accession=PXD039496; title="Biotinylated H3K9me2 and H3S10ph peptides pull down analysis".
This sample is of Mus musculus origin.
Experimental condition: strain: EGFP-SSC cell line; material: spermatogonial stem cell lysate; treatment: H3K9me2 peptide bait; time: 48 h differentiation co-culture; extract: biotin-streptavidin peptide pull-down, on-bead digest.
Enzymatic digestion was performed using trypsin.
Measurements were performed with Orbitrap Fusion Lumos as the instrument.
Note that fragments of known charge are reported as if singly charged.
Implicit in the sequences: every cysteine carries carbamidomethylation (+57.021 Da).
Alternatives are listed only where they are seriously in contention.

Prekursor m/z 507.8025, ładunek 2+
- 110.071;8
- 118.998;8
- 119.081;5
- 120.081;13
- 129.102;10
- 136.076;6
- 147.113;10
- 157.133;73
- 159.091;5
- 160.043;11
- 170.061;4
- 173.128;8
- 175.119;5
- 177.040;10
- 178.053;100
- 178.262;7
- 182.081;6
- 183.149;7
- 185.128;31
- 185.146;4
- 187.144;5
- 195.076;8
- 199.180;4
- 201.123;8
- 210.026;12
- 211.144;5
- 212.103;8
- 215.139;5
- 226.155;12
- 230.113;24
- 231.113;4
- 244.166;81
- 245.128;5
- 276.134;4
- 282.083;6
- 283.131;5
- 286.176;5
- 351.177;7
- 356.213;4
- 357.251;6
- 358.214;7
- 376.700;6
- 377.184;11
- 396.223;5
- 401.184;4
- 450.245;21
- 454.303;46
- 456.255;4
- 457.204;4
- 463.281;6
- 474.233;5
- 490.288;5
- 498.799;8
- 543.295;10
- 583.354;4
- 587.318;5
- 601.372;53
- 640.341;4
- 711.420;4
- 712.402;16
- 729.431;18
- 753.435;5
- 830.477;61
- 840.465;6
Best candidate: ALTQFPLPK
Match probability: 0.99
Elemental formula: C49H79N11O12
Intensity explained: 64%
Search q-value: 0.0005
Order taken from the database: A1-L2
Interpreted peaks:
ion	m/z
y1	147.113
y2	244.166
y3	357.251
y4	454.303
y5	601.372
y6	729.431
y7	830.477
b2	185.128
b3	286.176
y1-H2O	129.102
y2-H2O	226.155
y6-NH3	712.402
y8-H2O^2+	463.281
b4-H2O	396.223
b5-H2O	543.295
b6-H2O	640.341
b7-H2O	753.435
a2	157.133
p-H2O^2+	498.799
internal PL-CO	183.149
internal LT-CO	187.144
internal PL	211.144
internal TQ-H2O	212.103
internal LT	215.139
internal TQ	230.113
internal FP	245.128
internal QF	276.134
internal FPL	358.214
internal TQF	377.184
internal TQFP	474.233
immonium F	120.081